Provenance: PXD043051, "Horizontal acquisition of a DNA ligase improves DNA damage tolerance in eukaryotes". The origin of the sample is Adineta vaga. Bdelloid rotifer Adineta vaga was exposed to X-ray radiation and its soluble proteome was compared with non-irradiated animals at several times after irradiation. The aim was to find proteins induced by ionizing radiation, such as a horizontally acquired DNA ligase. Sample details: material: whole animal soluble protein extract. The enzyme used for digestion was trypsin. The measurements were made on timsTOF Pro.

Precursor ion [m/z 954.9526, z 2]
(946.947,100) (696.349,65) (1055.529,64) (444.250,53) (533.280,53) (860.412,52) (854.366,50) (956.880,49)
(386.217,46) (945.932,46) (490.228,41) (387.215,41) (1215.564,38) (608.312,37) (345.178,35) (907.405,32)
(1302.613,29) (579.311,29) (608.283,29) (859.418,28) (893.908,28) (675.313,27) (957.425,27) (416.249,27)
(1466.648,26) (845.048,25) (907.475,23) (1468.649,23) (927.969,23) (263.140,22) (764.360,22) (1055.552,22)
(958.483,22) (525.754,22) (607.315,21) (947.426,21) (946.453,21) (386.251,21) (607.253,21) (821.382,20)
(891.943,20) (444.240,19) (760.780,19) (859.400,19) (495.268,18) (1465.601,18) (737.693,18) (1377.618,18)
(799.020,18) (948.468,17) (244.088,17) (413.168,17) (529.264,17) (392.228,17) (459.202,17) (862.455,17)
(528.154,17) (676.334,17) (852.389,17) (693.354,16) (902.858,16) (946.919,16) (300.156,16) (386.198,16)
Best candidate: KTDVYSC(cam)PVYYFPNR [confident]
Theoretical neutral mass: 1907.8876 Da
Precursor mass error: +1.6 ppm
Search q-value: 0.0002
What each peak is: 696.349 (y5); 1055.529 (y8); 533.280 (y4); 854.366 (b7); 386.217 (y3); 945.932 (precursor-H2O^2+); 1215.564 (y9); 345.178 (b3); 1302.613 (y10); 579.311 (a5); 608.283 (y9^2+); 859.418 (y6); 416.249 (a4); 958.483 (y7); 525.754 (b9^2+); 607.315 (b5); 946.453 (precursor-NH3^2+); 444.240 (b4); 676.334 (b6-H2O)